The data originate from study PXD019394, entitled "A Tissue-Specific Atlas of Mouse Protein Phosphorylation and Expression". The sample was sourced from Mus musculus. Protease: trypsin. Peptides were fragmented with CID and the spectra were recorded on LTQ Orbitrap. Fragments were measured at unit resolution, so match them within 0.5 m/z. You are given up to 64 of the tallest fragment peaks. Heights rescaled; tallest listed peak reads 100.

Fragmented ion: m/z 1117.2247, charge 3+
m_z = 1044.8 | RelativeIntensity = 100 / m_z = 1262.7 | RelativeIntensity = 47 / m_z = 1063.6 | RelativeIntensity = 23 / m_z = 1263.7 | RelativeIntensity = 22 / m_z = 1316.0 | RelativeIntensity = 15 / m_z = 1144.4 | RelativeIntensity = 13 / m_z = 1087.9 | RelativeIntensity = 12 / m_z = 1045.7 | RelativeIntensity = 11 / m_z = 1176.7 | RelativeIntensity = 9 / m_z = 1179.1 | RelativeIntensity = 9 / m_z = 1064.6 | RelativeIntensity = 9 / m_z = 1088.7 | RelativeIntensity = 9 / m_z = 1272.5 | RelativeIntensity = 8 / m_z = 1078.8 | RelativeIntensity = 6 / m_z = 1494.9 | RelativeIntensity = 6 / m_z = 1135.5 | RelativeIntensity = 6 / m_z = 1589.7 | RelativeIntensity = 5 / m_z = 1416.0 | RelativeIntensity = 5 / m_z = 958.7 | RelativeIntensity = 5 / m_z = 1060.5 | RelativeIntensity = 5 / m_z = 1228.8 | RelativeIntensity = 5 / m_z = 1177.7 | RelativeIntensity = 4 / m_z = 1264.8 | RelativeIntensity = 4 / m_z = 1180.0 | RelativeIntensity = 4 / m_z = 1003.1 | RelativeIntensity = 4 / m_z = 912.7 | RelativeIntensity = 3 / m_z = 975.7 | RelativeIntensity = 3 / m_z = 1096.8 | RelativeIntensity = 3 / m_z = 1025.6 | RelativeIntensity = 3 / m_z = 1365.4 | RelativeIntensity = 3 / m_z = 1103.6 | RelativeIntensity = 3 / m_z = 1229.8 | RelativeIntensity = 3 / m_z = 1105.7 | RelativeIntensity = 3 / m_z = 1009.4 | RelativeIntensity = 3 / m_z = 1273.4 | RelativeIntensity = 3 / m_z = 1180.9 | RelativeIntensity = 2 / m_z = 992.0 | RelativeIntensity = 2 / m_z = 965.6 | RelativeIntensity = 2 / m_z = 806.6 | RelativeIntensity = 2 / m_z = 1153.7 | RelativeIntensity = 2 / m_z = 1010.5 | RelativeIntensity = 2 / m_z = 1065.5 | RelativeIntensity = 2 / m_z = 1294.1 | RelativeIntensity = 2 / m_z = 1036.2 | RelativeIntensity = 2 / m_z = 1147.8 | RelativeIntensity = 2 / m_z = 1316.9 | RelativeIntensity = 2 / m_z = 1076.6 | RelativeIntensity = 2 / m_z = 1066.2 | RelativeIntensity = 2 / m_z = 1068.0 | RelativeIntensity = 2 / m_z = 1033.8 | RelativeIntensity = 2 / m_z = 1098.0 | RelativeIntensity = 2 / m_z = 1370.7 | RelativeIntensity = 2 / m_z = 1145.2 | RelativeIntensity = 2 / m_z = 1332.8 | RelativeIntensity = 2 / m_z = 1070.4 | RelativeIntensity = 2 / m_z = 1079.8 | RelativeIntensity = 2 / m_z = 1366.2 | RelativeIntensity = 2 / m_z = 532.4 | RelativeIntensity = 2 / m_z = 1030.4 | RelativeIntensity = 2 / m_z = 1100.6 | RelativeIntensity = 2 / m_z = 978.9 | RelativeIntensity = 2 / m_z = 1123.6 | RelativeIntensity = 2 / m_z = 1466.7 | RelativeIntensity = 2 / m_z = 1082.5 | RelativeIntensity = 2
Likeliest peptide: DFVGTTVSSVLRPGGDVSGWGVLPC[Carbamidomethyl]PVAHTQGP - very likely
Chemical formula: C148H229N41O46S
Monoisotopic mass: 3348.6561 Da
Error: -1.1 ppm
Backbone bonds with an ion: 12 of 32
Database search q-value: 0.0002
Observed mass: 3348.652 Da
Residues the ladder does not order: D1-V3, G4-T5, L11-R12, P13-V22, P24-C25, P26-Q31, G32-P33
Fragment assignments: 806.6 y8, 965.6 a10, 975.7 b10-H2O, 1044.8 y21^2+, 1063.6 y10, 1064.6 y10 isotope, 1087.9 b22^2+, 1088.7 b11-H2O, 1144.4 b23^2+, 1176.7 y11, 1177.7 y11 isotope, 1179.1 y23^2+, 1228.8 y24^2+, 1262.7 b12, 1263.7 b12 isotope, 1272.5 y25^2+, 1316.0 y26^2+, 1365.4 y27^2+, 1416.0 y28^2+, 1494.9 y30^2+, 1589.7 b31^2+